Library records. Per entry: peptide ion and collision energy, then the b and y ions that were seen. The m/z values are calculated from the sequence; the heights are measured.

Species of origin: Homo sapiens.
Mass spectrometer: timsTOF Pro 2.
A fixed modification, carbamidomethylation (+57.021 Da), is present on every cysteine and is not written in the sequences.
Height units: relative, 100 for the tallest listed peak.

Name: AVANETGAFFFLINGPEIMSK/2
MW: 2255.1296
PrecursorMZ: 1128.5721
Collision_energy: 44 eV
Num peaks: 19
234.145 63 y2
478.269 33 y4
485.235 100 b5
586.283 94 b6
643.305 70 b7
704.365 96 y6
714.342 28 b8
761.386 43 y7
861.410 96 b9
875.429 87 y8
988.513 38 y9
1101.597 95 y10
1155.547 33 b11
1248.666 14 y11
1268.631 41 b12
1381.715 23 b13
1395.734 68 y12
1495.758 27 b14
1670.861 29 y15

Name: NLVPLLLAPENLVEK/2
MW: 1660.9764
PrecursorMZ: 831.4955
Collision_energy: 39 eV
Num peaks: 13
228.134 59 b2
327.203 100 b3
602.351 18 y5
650.424 43 b6
763.508 8 b7
828.446 39 y7
834.545 39 b8
899.483 61 y8
1012.567 46 y9
1125.651 8 y10
1287.767 16 b12
1335.788 17 y12
1386.836 42 b13

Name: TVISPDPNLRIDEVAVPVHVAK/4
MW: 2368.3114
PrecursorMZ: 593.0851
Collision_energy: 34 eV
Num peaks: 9
454.277 53 y4
582.325 35 y11^2
650.398 57 y6
710.372 10 b7
749.467 45 y7
820.504 100 y8
879.007 27 y16^2
985.047 50 y18^2
1276.726 26 y12

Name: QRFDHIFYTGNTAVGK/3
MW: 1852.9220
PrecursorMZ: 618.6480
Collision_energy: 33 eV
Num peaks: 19
204.134 100 y2
285.167 82 b2
303.203 34 y3
342.664 93 b5^2
399.206 69 b6^2
472.741 58 b7^2
475.287 47 y5
547.262 94 b4
633.307 70 b10^2
646.352 35 y7
684.321 54 b5
690.328 97 b11^2
747.400 64 y8
776.371 47 b13^2
797.405 53 b6
910.463 44 y9
944.474 46 b7
1057.531 48 y10
1107.537 58 b8